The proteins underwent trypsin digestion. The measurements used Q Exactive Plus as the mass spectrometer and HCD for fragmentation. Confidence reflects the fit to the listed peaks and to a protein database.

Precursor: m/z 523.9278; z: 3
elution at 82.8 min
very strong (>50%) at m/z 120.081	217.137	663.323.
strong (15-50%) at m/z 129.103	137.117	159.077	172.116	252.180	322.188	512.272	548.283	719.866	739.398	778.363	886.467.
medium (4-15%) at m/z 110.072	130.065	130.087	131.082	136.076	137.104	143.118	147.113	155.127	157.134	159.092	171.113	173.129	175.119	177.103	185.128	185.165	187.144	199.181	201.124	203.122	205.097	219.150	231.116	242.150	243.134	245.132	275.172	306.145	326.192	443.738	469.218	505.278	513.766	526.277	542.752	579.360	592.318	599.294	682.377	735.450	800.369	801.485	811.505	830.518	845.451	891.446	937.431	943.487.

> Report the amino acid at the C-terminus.
It is arginine (R).

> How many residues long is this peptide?
13 residues.

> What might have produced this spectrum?
MLGALFHHDPEFR
Probability correct: 0.99

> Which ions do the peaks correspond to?
175.119 y1
322.188 y2
548.283 y4
800.369 y6
937.431 y7
469.218 y7^2
542.752 y8^2
599.294 y9^2
663.323 y11^2
719.866 y12^2
245.132 b2
217.137 a2
143.118 int. LG-28
157.134 int. AL-28
171.113 int. LG
185.128 int. AL
242.150 int. LGA
110.072 Imm-H
120.081 Imm-F